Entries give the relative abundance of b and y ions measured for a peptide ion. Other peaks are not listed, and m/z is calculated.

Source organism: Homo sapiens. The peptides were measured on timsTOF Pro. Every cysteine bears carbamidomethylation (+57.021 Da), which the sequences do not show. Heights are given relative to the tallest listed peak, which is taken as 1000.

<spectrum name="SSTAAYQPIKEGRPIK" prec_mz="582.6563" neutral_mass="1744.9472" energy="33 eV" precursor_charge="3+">
<mz_array>357.250 519.327 583.356 664.888 699.415 786.449 800.428 827.510 1037.647</mz_array>
<intensity_array>517 524 1000 660 381 469 61 653 823</intensity_array>
<label>"y3" "y9++" "y10++" "y11++" "y6" "y14++" "b15++" "y7" "y9"</label>
</spectrum>

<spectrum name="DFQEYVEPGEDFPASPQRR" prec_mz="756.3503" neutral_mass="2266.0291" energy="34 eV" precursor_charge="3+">
<mz_array>391.161 520.204 630.310 643.363 782.336 792.892 938.945</mz_array>
<intensity_array>874 865 1000 541 559 667 504</intensity_array>
<label>"b3" "b4" "y11++" "y5" "b6" "y14++" "y16++"</label>
</spectrum>

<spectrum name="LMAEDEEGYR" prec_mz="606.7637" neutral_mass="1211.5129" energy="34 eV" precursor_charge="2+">
<mz_array>524.246 653.289 768.316 897.358 968.396 1099.436</mz_array>
<intensity_array>331 219 471 309 1000 255</intensity_array>
<label>"y4" "y5" "y6" "y7" "y8" "y9"</label>
</spectrum>

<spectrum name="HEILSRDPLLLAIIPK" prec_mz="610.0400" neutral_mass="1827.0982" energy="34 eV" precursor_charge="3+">
<mz_array>244.166 267.109 357.250 426.222 474.749 493.277 531.291 541.371 587.833 644.375 679.893 736.410 736.435 781.506 846.027 948.490 977.676 1287.742</mz_array>
<intensity_array>241 342 150 286 213 159 244 218 738 1000 274 124 122 234 265 131 143 157</intensity_array>
<label>"y2" "b2" "y3" "b7++" "b8++" "b4" "b9++" "y5" "b10++" "b11++" "b12++" "b6" "b13++" "y14++" "y15++" "b8" "y9" "b11"</label>
</spectrum>

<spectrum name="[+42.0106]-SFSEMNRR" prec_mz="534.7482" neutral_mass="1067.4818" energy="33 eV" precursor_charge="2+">
<mz_array>331.220 364.150 576.303 705.346 792.378 894.377 939.447</mz_array>
<intensity_array>1000 581 855 597 693 314 831</intensity_array>
<label>"y2" "b3" "y4" "y5" "y6" "b7" "y7"</label>
</spectrum>

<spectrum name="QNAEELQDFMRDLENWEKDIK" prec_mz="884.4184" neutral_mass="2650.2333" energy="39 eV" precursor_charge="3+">
<mz_array>243.109 260.197 314.146 375.224 409.724 443.188 503.319 531.267 572.231 587.809 632.361 681.809 685.315 723.373 739.322 788.893 813.374 818.441 860.386 862.427 919.941 932.484 983.970 1040.512 1061.526 1075.469 1105.033 1139.016 1169.555 1174.610 1196.529 1205.073 1253.071 1262.095 1477.638</mz_array>
<intensity_array>534 317 524 365 601 399 461 409 490 438 336 298 216 1000 101 418 322 260 409 341 515 284 418 904 543 630 341 274 707 332 279 486 216 298 312</intensity_array>
<label>"b2" "y2" "b3" "y3" "y6++" "b4" "y4" "y8++" "b5" "y9++" "y5" "b11++" "b6" "y11++" "b12++" "y12++" "b7" "y6" "b14++" "y13++" "y14++" "y7" "y15++" "y16++" "y8" "b9" "y17++" "b18++" "y18++" "y9" "b19++" "y19++" "b20++" "y20++" "b12"</label>
</spectrum>

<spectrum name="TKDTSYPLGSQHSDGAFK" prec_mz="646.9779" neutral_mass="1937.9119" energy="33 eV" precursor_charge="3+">
<mz_array>446.225 517.239 525.759 533.257 622.307 701.833 703.839 761.358 797.878 823.376 889.416 906.457 976.448 1033.470 1243.607</mz_array>
<intensity_array>598 566 57 459 635 421 1000 723 390 358 126 321 289 340 69</intensity_array>
<label>"b4" "y10++" "b10++" "b5" "y12++" "b13++" "y13++" "y7" "y15++" "b16++" "y8" "b8" "y9" "y10" "y12"</label>
</spectrum>

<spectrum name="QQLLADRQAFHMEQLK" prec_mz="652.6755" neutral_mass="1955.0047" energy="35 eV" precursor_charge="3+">
<mz_array>388.255 648.339 701.848 720.364 737.367 784.886 785.397 793.909 850.451 905.457 914.480</mz_array>
<intensity_array>479 568 308 562 706 1000 644 82 938 801 370</intensity_array>
<label>"y3" "y5" "y11++" "b12++" "y12++" "b13++" "y6" "y13++" "y14++" "b15++" "y15++"</label>
</spectrum>

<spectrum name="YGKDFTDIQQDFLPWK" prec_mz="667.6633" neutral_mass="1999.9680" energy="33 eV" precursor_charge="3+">
<mz_array>414.182 430.245 464.214 470.724 543.329 611.282 690.397 805.424 827.357 933.483 940.441 1061.542 1068.500</mz_array>
<intensity_array>1000 357 331 771 535 637 210 605 611 548 172 503 465</intensity_array>
<label>"b7++" "y3" "b4" "b8++" "y4" "b5" "y5" "y6" "b7" "y7" "b8" "y8" "b9"</label>
</spectrum>